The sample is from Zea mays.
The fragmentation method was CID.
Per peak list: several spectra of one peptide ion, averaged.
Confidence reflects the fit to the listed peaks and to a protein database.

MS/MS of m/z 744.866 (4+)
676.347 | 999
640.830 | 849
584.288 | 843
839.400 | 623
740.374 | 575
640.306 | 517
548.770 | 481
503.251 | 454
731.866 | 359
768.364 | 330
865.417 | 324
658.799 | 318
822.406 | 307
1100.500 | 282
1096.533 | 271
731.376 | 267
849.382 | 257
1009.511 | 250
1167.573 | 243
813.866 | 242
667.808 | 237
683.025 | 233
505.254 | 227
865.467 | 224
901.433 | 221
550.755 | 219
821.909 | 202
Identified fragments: 640.306 = y5, 768.364 = y6, 839.400 = y7, 1009.511 = y9, 505.254 = y9++, 1096.533 = y10, 548.770 = y10++, 1167.573 = y11, 584.288 = y11++, 640.830 = y12++, 676.347 = y13++, 740.374 = y14++, 821.909 = y15++, 865.417 = y16++, 503.251 = b4, 1100.500 = b9, 550.755 = b9++, 667.808 = b11++, 731.376 = y14-H2O++, 731.866 = y14-NH3++, 658.799 = b11-H2O++, 822.406 = y15++ isotope
Possible identities: {"FQNLMHTLDFSYQALASGIAQHAEQR": "firm, 99%"}
Molecular formula: C131H198N38O40S
Theoretical neutral mass: 2975.4348 Da
Share of listed intensity explained: 89%
Cleavages seen: 13 of 25
Order taken from the database: F1-L4, M5-D9, G18-I19, H22-R26